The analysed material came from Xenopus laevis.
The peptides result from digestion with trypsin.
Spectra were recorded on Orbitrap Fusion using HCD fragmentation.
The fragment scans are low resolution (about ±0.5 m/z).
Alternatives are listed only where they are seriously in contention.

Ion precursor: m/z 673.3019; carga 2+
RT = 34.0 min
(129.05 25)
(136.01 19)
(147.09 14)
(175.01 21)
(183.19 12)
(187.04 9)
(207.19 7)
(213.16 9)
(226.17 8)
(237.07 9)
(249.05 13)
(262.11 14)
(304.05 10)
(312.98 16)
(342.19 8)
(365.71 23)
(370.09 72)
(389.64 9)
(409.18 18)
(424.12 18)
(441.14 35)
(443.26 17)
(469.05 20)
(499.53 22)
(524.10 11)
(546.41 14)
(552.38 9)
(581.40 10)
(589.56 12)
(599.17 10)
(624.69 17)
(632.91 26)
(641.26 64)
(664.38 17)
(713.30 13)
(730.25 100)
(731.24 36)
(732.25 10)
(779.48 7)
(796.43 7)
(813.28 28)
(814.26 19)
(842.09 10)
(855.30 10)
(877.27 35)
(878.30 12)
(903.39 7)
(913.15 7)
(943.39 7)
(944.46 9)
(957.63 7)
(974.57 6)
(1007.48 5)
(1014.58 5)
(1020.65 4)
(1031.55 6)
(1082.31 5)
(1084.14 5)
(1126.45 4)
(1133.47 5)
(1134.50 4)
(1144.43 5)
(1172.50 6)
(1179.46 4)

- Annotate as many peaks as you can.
  175.01 (y1 +R); 262.11 (y2 +S); 409.18 (y3 +F); 546.41 (y4 +H); 730.25 (y6 +PS); 365.71 (y6^2); 877.27 (y7 +M[+15.9949]); 312.98 (b3 +[-17.0265]-QSN); 370.09 (b4 +G); 469.05 (b5 +V); 1084.14 (b10); 599.17 (b6-NH3); 342.19 (a4); 441.14 (a5); 713.30 (b7 or y6-NH3); 664.38 (parent-H2O^2); 731.24 (y6+i); 878.30 (y7+i)

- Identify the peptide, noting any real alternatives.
  [-17.0265]-QSNGVM[+15.9949]PSHFSR [very strong]

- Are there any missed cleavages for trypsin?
  Missed cleavages: none.

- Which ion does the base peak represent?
  m/z 730.25 is due to y6, that is, the last 6 residues (PSHFSR), charge 1+.